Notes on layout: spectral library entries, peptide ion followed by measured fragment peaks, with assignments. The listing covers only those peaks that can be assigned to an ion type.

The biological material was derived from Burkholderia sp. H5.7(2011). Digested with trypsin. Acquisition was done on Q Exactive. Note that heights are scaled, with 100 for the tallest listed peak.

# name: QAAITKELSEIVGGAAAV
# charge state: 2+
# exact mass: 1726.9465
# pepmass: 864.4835
143.080 : 18 <internal-AA>
172.107 : 15 <a2>
185.128 : 12 <internal-AI>
186.086 : 45 <internal-GGA>
187.143 : 37 <internal-IT-CO>
189.123 : 36 <y2>
197.126 : 11 <internal-IT-H2O>
200.102 : 100 <b2>
214.117 : 21 <internal-VGG>
215.139 : 22 <internal-IT>
217.082 : 11 <internal-SE>
257.124 : 75 <internal-GGAA>
271.139 : 86 <b3>
285.154 : 14 <internal-VGGA>
384.221 : 22 <b4>
445.240 : 13 <y6>
485.272 : 12 <b5>
536.285 : 60 <b10 2+>
544.305 : 14 <y7>
584.312 : 13 <b11-NH3 2+>
592.825 : 58 <b11 2+>
633.833 : 19 <b12-NH3 2+>
642.356 : 13 <b12 2+>
699.380 : 45 <b14 2+>
725.896 : 19 <b15-H2O 2+>
726.388 : 13 <b15-NH3 2+>
838.469 : 13 <b8-NH3>
855.478 : 23 <b8>
1053.547 : 21 <b10-H2O>
1054.530 : 23 <b10-NH3>
1071.557 : 49 <b10>
1167.630 : 20 <b11-NH3>
1184.634 : 51 <b11>
//
Confidence: confident, 99%

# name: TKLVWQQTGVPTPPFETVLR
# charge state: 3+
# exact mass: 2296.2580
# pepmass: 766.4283
159.092 : 4 <W immonium>
171.113 : 9 <internal-PT-CO>
175.120 : 6 <y1>
181.097 : 5 <internal-PT-H2O>
199.108 : 9 <internal-PT>
201.124 : 4 <internal-TV>
230.150 : 4 <b2>
245.130 : 4 <internal-PF>
315.145 : 4 <internal-WQ>
431.246 : 10 <y7 2+>
442.302 : 4 <b4>
479.772 : 100 <y8 2+>
488.320 : 4 <y4>
578.820 : 2 <y10 2+>
617.358 : 3 <y5>
628.376 : 3 <b5>
764.431 : 6 <y6>
861.486 : 27 <y7>
941.507 : 2 <y8-NH3>
958.537 : 37 <y8>
1025.535 : 3 <b9-NH3>
1042.571 : 8 <b9>
1124.614 : 4 <b10-NH3>
1138.635 : 6 <y10-H2O>
1139.617 : 3 <y10-NH3>
1141.643 : 15 <b10>
1156.640 : 38 <y10>
//
Confidence: confident, 99%